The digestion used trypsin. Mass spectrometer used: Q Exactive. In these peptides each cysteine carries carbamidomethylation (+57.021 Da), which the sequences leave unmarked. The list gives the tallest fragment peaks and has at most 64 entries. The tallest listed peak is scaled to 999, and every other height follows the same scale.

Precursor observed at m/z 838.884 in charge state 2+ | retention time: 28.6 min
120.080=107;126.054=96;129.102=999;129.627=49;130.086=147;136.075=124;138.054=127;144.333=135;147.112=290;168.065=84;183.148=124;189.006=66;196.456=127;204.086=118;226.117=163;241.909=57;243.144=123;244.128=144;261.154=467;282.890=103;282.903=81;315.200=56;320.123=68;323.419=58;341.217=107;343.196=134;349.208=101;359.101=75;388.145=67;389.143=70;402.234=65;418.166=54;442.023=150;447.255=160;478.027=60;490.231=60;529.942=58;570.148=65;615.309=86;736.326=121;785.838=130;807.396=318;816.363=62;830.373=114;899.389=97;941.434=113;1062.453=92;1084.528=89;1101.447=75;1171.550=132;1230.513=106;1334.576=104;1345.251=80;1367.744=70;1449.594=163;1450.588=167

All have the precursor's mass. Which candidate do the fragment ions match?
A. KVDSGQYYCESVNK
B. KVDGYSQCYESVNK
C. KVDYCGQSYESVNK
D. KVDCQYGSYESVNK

The peptide is KVDSGQYYCESVNK (A). b and y ions with a match: 12 for A, 9 for B, 8 for C and 8 for D.

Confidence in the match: 99%
Assigned peaks:
| m/z | ion |
|---|---|
| 129.102 | y_1-H2O |
| 261.154 | y_2 |
| 147.112 | y_1 |
| 1450.588 | y_12 isotope |
| 1449.594 | y_12 |
| 447.255 | y_4 |
| 130.086 | y_1-NH3 |
| 244.128 | y_2-NH3 |
| 343.196 | b_3 |
| 136.075 | immonium Y |
| 243.144 | y_2-H2O |
| 736.326 | y_6 |
| 830.373 | parent-NH3^2 |
| 941.434 | b_8 |
| 1230.513 | b_10 |
| 1334.576 | y_11 |
| 899.389 | y_7 |
| 1062.453 | y_8 |
| 615.309 | b_6 |
| 388.145 | internal DSGQ |
| 315.200 | a_3 |